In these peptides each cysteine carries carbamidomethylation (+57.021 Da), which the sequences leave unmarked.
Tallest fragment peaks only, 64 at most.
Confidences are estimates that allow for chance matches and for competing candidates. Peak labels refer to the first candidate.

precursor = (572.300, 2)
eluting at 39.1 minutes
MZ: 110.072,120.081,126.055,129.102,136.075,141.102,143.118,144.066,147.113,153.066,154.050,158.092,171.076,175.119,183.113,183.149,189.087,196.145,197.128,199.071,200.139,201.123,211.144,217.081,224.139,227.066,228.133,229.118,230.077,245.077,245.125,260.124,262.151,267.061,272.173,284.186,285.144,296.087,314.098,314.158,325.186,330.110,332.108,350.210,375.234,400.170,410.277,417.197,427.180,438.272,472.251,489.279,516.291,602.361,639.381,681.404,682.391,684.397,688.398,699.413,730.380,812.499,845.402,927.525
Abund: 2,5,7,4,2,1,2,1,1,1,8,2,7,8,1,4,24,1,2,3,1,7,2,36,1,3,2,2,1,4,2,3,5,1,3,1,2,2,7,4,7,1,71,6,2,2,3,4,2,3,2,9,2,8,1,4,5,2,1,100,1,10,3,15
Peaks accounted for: y1 +R 175.119; y2 +S 262.151; y3 +L 375.234; y4 +N 489.279; y5 +L 602.361; y6 +P 699.413; y6^2 350.210; y7 +I 812.499; y8 +D 927.525; b2 +SE 217.081; b3 +D 332.108; y1-NH3 158.092; y2-NH3 245.125; y4-NH3 472.251; y6-H2O 681.404; y6-NH3 682.391; b2-H2O 199.071; b3-H2O 314.098; b4-H2O 427.180; a2 189.087; int(LS-H2O) 183.113; int(IP-CO) 183.149; int(LN-CO) 200.139; int(LS) 201.123; int(IP) 211.144; int(ED-H2O) 227.066; int(LN) 228.133; int(DI) 229.118; int(ED) 245.077; int(PLN) 325.186; int(IPLN) 438.272
First choice: SEDIPLNLSR
Estimated confidence: possible
Alternative assignments: SEDLPLNISR (possible)
Mass alone cannot separate the I and L versions.
Measured neutral mass: 1142.585 Da

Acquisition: Sample species: Homo sapiens. MS/MS fragmentation: HCD.